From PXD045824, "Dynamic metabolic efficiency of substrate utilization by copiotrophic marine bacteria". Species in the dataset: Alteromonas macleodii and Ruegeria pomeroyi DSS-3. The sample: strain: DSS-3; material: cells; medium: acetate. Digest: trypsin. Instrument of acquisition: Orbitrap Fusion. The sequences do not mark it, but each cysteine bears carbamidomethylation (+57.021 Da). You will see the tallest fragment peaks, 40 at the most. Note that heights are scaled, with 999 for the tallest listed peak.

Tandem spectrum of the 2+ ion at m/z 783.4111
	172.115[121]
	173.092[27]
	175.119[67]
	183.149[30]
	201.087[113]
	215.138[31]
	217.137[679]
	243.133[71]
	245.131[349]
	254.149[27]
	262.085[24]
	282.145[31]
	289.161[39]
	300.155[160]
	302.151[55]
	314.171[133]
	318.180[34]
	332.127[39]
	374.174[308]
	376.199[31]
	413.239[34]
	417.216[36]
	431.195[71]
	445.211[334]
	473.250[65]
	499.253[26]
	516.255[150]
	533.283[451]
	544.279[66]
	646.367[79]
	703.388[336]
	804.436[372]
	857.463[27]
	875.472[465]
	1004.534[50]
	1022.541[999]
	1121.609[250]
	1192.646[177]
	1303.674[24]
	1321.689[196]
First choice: MIEAVFATGLPFGGR 99%
Error: +0.3 ppm
Intensity explained: 93%
Backbone bonds with an ion: 11 of 14
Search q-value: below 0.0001
From protein: Inositol-1-monophosphatase (SPO3012, Q5LP40)
Observed mass: 1564.808 Da
What each peak is: 173.092 (int(AT)); 175.119 (y1+); 201.087 (int(EA)); 215.138 (int(IE-CO)); 217.137 (a2+); 243.133 (int(IE)); 245.131 (b2+); 282.145 (int(EAV-H2O)); 289.161 (y3+); 300.155 (int(EAV)); 302.151 (int(PFG)); 314.171 (int(IEA)); 318.180 (int(AVF)); 374.174 (b3+); 413.239 (int(IEAV)); 417.216 (a4+); 445.211 (b4+); 516.255 (y5-NH3+); 533.283 (y5+); 544.279 (b5+); 646.367 (y6+); 703.388 (y7+); 804.436 (y8+); 857.463 (y9-H2O+); 875.472 (y9+); 1004.534 (y10-H2O+); 1022.541 (y10+); 1121.609 (y11+); 1192.646 (y12+); 1303.674 (y13-H2O+); 1321.689 (y13+)